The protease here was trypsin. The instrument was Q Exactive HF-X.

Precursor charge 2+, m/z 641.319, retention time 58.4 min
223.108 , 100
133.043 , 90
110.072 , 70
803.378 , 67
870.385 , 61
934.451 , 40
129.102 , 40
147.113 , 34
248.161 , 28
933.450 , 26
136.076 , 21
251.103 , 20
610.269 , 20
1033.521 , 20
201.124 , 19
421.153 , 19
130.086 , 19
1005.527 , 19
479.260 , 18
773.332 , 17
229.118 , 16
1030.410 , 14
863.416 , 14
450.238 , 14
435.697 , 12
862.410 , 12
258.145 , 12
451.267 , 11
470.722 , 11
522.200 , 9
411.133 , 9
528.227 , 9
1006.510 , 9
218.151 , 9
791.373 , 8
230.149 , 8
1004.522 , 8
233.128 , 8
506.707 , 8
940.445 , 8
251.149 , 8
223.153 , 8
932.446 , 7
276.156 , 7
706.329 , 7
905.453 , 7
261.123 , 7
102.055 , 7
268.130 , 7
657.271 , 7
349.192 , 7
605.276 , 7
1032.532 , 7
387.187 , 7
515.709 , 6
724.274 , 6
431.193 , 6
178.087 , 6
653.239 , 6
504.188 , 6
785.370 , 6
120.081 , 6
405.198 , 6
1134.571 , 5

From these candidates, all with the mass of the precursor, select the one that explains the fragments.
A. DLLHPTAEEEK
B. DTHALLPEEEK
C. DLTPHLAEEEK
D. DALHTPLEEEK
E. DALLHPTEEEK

A (DLLHPTAEEEK). Matched ions (b and y): 10 for A, 3 for B, 5 for C, 3 for D and 3 for E.

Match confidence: firm, 99%
Peaks accounted for:
- 102.055: E immonium
- 110.072: H immonium
- 129.102: y1-18
- 130.086: y1-17
- 147.113: y1
- 201.124: a2
- 229.118: b2
- 258.145: y2-18
- 276.156: y2
- 387.187: y3-18
- 405.198: y3
- 451.267: a4
- 470.722: y8^2
- 479.260: b4
- 528.227: internal PTAEE
- 605.276: y5
- 657.271: internal PTAEEE
- 706.329: y6
- 785.370: y7-18
- 803.378: y7
- 940.445: y8
Apparently also in the isolation window: SYC[+57.0215]PYC[+57.0215]TMAK/2 at m/z 640.76, with y2 218.151, b2 251.103, y3 349.192, b3 411.133, y4 450.238, y5 610.269, y6 773.332, y7 870.385, y8 1030.410